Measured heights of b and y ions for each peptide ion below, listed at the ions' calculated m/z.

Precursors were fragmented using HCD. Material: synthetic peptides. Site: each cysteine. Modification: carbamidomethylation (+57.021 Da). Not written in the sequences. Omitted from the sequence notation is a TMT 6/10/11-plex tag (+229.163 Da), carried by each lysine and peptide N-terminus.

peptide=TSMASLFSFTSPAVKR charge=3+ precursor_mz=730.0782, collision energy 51
175.119/430 (y1+)
331.218/330 (b1+)
418.250/619 (b2+)
443.787/20 (y6++)
532.377/40 (y2+)
549.290/689 (b3+)
611.361/30 (y9++)
620.328/819 (b4+)
631.445/20 (y3+)
702.482/20 (y4+)
707.360/999 (b5+)
799.535/100 (y5+)
820.444/240 (b6+)
886.567/50 (y6+)
967.512/70 (b7+)
987.615/40 (y7+)
1054.544/30 (b8+)
1134.683/20 (y8+)
1221.715/40 (y9+)

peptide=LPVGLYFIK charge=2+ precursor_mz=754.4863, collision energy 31
343.254/959 (b1+)
376.276/200 (y1+)
440.307/30 (b2+)
489.360/110 (y2+)
539.375/70 (b3+)
583.363/150 (y8++)
596.397/50 (b4+)
636.428/160 (y3+)
709.481/80 (b5+)
799.492/180 (y4+)
872.544/70 (b6+)
912.576/40 (y5+)
969.597/160 (y6+)
1019.613/70 (b7+)
1068.666/40 (y7+)
1132.697/70 (b8+)
1165.718/999 (y8+)

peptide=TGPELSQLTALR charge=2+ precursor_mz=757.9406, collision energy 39
175.119/999 (y1+)
288.203/100 (y2+)
331.218/719 (b1+)
359.240/160 (y3+)
388.239/400 (b2+)
460.288/180 (y4+)
573.372/130 (y5+)
614.335/869 (b4+)
701.430/140 (y6+)
727.419/609 (b5+)
788.462/340 (y7+)
814.451/390 (b6+)
901.547/450 (y8+)
942.509/509 (b7+)
1030.589/60 (y9+)
1055.593/210 (b8+)
1127.642/380 (y10+)
1156.641/160 (b9+)
1184.663/799 (y11+)
1227.678/170 (b10+)

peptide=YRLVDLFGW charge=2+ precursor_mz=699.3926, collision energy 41
205.097/180 (y1+)
262.119/170 (y2+)
381.247/40 (b4++)
393.234/40 (b1+)
438.761/999 (b5++)
495.303/70 (b6++)
549.335/50 (b2+)
568.837/30 (b7++)
597.348/20 (b8++)
662.419/20 (b3+)
761.487/30 (b4+)
876.514/579 (b5+)
989.598/80 (b6+)
1136.667/20 (b7+)
1193.688/30 (b8+)

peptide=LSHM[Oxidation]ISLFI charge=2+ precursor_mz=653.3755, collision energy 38
279.170/110 (y2+)
343.254/30 (b1+)
357.694/999 (b4++)
414.236/260 (b5++)
430.286/70 (b2+)
457.752/450 (b6++)
514.294/40 (b7++)
567.345/280 (b3+)
714.381/80 (b4+)
827.465/20 (b5+)
914.497/40 (b6+)
1027.581/10 (b7+)